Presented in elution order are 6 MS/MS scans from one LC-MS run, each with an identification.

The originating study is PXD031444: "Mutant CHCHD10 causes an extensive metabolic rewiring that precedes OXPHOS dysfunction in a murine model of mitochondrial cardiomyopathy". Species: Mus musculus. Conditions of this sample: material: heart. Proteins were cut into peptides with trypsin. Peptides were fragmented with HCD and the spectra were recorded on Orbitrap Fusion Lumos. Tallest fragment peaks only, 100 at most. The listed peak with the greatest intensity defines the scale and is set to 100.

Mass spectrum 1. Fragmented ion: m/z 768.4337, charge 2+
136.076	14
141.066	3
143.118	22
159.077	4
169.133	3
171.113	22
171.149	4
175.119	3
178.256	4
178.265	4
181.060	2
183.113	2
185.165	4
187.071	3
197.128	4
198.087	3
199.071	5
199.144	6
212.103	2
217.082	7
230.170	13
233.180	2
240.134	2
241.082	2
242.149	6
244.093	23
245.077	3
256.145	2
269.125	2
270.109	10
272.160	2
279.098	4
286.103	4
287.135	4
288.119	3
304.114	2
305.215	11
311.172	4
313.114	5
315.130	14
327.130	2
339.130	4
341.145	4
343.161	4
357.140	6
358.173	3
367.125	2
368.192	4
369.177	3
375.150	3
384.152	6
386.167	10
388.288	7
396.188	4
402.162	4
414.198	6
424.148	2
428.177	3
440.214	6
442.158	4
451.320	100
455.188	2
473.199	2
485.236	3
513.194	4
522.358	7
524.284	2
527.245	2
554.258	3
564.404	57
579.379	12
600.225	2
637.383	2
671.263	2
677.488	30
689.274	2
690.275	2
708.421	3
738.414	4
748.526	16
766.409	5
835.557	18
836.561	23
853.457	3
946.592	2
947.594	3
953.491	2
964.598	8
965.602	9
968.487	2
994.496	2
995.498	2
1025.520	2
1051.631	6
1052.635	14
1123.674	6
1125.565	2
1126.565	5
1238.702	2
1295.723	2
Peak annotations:
451.32 → y1 +K(tmtpro)
564.40 → y2 +L
677.49 → y3 +L
748.53 → y4 +A
835.56 → y5 +S
964.60 → y6 +E
1051.63 → y7 +S
171.11 → b2 +AV
242.15 → b3 +A
414.20 → b5 +GD
485.24 → b6 +A
946.59 → y6-H2O
396.19 → b5-H2O
554.26 → b7-H2O
143.12 → a2
141.07 → int. AS-H2O
159.08 → int. AS
187.07 → int. DA
199.07 → int. SE-H2O
217.08 → int. SE
244.09 → int. AGD
270.11 → int. ASE-H2O
272.16 → int. SAL
286.10 → int. SES-H2O
288.12 → int. ASE
304.11 → int. SES
315.13 → int. AGDA
343.16 → int. VAGD
375.15 → int. ASES
305.22 → whole tag
965.60 → y6 13C
Possible identities:
* AVAGDASESALLK(tmtpro), high, 99%
Chemical formula: C60[13C]7H115N15[15N]2O23
Precursor error: +0.1 ppm
Explained intensity: 59%
Bonds covered: 10 of 12
Protein's organism: Mus musculus

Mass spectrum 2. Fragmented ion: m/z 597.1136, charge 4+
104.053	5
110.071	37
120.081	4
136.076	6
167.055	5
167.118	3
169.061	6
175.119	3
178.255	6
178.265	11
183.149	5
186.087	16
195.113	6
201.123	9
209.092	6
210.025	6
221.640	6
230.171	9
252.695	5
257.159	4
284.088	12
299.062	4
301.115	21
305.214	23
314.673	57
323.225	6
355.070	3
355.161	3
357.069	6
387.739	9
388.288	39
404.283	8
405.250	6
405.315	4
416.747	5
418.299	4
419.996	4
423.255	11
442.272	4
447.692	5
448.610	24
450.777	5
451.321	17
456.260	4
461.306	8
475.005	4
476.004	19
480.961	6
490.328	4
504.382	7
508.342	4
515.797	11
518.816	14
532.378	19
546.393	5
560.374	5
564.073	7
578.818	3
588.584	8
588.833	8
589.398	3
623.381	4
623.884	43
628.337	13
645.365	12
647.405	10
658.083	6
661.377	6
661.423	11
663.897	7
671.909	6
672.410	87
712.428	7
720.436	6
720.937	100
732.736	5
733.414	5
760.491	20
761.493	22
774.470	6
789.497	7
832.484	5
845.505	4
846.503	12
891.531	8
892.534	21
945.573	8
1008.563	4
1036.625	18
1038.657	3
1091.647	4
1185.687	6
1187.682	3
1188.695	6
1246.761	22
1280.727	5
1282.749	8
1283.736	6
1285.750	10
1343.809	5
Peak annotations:
451.32 → y1 +K(tmtpro)
1036.63 → y6
518.82 → y6 2+
1246.76 → y8 +PL
623.88 → y8 2+
1343.81 → y9 +P
672.41 → y9 2+
448.61 → y9 3+
720.94 → y10 2+ +P
480.96 → y10 3+
658.08 → y12 3+ +K(tmtpro)V
186.09 → b2 +GQ
301.12 → b3 +D
846.50 → b5 +IK(tmtpro)
945.57 → b6 +V
663.90 → y9-NH3 2+
712.43 → y10-NH3 2+
169.06 → b2-NH3
284.09 → b3-NH3
405.25 → int. PPPL
661.42 → int. DIK(tmtpro)
760.49 → int. DIK(tmtpro)V
120.08 → immonium F
305.21 → whole tag
Possible identities:
* GQDIK(tmtpro)VPPPLPQFGRK(tmtpro), high, 98%
Chemical formula: C98[13C]14H183N25[15N]4O27
Precursor error: +2.7 ppm
Explained intensity: 44%
Bonds covered: 9 of 15
Protein's organism: Mus musculus

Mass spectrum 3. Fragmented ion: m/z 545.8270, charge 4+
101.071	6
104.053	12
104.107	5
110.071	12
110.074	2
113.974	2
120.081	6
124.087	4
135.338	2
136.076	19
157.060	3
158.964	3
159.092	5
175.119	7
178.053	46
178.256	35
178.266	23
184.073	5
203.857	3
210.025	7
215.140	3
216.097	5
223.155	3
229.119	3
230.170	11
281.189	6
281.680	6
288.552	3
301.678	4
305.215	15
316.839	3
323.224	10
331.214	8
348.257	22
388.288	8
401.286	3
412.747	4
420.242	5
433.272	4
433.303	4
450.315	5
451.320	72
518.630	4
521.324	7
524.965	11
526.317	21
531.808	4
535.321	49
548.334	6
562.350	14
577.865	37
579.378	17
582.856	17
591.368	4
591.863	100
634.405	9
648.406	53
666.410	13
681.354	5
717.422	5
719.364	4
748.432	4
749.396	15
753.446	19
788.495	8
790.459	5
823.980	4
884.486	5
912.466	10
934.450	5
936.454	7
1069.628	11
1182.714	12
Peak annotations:
451.32 → y1 +K(tmtpro)
579.38 → y2 +Q
666.41 → y3 +S
753.45 → y4 +S
884.49 → y5 +M
788.50 → b4
1069.63 → b7 +PPS
535.32 → b7 2+
1182.71 → b8 +I
591.86 → b8 2+
648.41 → b9 2+ +I
562.35 → y2-NH3
281.68 → y2-NH3 2+
526.32 → b7-H2O 2+
582.86 → b8-H2O 2+
748.43 → b11-H2O 2+
216.10 → int. SQ
229.12 → int. EV
101.07 → immonium Q
104.05 → immonium M
305.22 → whole tag
Possible identities:
* (tmtpro)-REVVPPSIIMSSQK(tmtpro) selected as M+1, high, 99%
Chemical formula: C84[13C]14H169N21[15N]4O27S
Explained intensity: 51%
Bonds covered: 8 of 13
Protein's organism: Mus musculus

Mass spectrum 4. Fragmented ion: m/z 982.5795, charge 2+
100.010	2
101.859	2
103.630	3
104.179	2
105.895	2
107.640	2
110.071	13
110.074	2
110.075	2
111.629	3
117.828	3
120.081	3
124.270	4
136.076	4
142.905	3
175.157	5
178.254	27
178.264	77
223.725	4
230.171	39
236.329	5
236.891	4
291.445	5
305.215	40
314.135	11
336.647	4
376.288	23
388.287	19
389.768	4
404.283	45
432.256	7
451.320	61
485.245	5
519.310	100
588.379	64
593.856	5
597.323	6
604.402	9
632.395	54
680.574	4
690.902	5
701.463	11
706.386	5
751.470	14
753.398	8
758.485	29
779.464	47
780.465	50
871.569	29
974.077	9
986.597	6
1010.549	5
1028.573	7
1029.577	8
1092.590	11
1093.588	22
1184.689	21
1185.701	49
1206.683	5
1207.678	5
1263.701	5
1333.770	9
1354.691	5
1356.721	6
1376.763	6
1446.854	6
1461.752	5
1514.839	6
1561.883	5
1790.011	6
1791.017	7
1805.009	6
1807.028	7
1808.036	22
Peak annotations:
451.32 → y1 +K(tmtpro)
588.38 → y2 +H
701.46 → y3 +L
758.49 → y4 +G
871.57 → y5 +I
986.60 → y6 +D
1184.69 → y8 +PT
404.28 → b1 +(tmtpro)-V
519.31 → b2 +D
632.40 → b3 +L
779.46 → b4 +F
1092.59 → b7 +PTD
376.29 → a1
604.40 → a3
751.47 → a4
314.14 → int. PTD
597.32 → int. PTDIGL
110.07 → immonium H
120.08 → immonium F
305.22 → whole tag
780.47 → b4 13C
1093.59 → b7 13C
1185.70 → y8 13C
Possible identities:
* (tmtpro)-VDLFPTDIGLHK(tmtpro) selected as M+1, high, 99%
Chemical formula: C79[13C]14H149N17[15N]4O24
Explained intensity: 64%
Bonds covered: 10 of 11
Protein's organism: Mus musculus

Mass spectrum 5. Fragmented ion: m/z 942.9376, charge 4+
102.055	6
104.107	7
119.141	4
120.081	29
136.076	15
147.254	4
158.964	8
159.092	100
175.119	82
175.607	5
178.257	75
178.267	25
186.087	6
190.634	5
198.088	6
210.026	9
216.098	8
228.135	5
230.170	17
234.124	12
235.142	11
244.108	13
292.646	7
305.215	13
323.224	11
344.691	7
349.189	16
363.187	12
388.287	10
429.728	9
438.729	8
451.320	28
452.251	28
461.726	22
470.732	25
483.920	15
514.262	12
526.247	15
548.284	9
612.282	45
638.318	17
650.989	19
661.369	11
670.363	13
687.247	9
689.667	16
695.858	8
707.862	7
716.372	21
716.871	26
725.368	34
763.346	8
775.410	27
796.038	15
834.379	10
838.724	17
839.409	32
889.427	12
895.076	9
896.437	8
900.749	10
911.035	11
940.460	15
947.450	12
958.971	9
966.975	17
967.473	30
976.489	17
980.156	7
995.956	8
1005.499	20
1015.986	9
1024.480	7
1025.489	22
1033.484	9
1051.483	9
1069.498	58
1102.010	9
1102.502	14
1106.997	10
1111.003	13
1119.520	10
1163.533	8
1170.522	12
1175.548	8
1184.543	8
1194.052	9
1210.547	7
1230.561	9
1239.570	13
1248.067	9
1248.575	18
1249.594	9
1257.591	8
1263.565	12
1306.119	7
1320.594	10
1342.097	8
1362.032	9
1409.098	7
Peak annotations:
175.12 → y1 +R
344.69 → y5 2+
483.92 → y11 3+
650.99 → y16 3+
1119.52 → y19 2+ +GDD
452.25 → b1 +(tmtpro)-M(ox)
612.28 → b2 +C(cam)
725.37 → b3 +I
839.41 → b4 +N
940.46 → b5 +T
1069.50 → b6 +E
514.26 → y4-H2O
670.36 → y5-H2O
1163.53 → y9-NH3
716.37 → y11-H2O 2+
716.87 → y11-NH3 2+
966.98 → y16-H2O 2+
967.47 → y16-NH3 2+
1024.48 → y17-H2O 2+
1111.00 → y19-NH3 2+
1184.54 → y20-NH3 2+
1248.07 → y22-H2O 2+
1248.58 → y22-NH3 2+
548.28 → b2-CH4SO
661.37 → b3-CH4SO
775.41 → b4-CH4SO
1005.50 → b6-CH4SO
1051.48 → b6-H2O
198.09 → int. NT-H2O
216.10 → int. NT
228.14 → int. IN
244.11 → int. WG
102.06 → immonium E
120.08 → immonium F
159.09 → immonium W
305.22 → whole tag
Possible identities:
* (tmtpro)-M(ox)C(cam)INTEWGAFGDDGSLEDIRTEFDRELDR selected as M+1, fairly high, 90%
Chemical formula: C153[13C]7H244N42[15N]2O57S2
Explained intensity: 50%
Bonds covered: 11 of 28
Protein's organism: Mus musculus

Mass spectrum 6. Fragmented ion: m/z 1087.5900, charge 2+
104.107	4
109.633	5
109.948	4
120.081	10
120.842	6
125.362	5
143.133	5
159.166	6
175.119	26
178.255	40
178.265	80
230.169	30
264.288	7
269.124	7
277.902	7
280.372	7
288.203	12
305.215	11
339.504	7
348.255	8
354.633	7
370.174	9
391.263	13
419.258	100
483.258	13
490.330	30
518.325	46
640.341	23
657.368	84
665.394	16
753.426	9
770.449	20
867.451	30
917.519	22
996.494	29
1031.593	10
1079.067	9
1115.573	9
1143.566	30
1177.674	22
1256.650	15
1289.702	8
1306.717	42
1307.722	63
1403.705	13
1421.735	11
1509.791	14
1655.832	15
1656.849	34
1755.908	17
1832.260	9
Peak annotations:
175.12 → y1 +R
288.20 → y2 +L
657.37 → y6
770.45 → y7 +L
917.52 → y8 +F
1177.67 → y10 +FI
1306.72 → y11 +E
1421.74 → y12 +D
1655.83 → y14 +FS
419.26 → b1 +(tmtpro)-N
518.33 → b2 +V
665.39 → b3 +F
867.45 → b5 +SD
996.49 → b6 +E
1143.57 → b7 +F
1256.65 → b8 +I
1403.71 → b9 +F
640.34 → y6-NH3
753.43 → y7-NH3
391.26 → a1
490.33 → a2
1115.57 → a7
269.12 → int. PGN
370.17 → int. PGNT
483.26 → int. PGNTL
120.08 → immonium F
305.22 → whole tag
1307.72 → y11 13C
1656.85 → y14 13C
Possible identities:
* (tmtpro)-NVFSDEFIFLPGNTLR selected as M+1, high, 99%
Chemical formula: C95[13C]7H154N22[15N]2O28
Explained intensity: 72%
Bonds covered: 12 of 15
Protein's organism: Mus musculus